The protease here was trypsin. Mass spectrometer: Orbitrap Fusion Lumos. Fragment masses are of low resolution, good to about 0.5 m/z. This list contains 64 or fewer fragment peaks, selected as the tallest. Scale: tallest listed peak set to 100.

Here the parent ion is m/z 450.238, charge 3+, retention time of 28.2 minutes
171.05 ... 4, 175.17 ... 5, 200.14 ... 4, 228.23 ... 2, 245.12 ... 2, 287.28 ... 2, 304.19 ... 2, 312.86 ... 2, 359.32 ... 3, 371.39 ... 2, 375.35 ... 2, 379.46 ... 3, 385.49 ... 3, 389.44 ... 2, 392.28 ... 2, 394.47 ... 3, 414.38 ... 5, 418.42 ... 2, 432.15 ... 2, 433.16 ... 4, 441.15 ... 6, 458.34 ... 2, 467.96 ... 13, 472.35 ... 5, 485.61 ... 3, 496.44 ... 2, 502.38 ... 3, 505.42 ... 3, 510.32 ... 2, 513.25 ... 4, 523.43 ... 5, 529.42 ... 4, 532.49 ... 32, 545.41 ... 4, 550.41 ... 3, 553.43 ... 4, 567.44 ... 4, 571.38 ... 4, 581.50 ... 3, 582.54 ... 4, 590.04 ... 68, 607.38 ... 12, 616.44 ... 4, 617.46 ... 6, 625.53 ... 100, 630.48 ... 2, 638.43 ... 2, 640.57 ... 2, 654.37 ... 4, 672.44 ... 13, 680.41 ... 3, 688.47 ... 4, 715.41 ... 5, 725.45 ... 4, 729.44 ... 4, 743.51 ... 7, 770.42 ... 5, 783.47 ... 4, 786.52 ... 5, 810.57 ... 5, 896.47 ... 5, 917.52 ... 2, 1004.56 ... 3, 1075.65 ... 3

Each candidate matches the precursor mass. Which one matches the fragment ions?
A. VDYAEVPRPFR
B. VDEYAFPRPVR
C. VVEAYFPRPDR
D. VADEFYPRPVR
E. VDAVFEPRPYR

Final answer: D, VADEFYPRPVR. Ion matches (b and y): 4 for A, 7 for B, 4 for C, 11 for D and 6 for E.

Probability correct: 0.99
Fragment annotation: b2 171.05 | y1 175.17 | y3 371.39 | y7^2 467.96 | y8^2 532.49 | y9^2 590.04 | y5-NH3 607.38 | y10^2 625.53 | b6 725.45 | b9 1075.65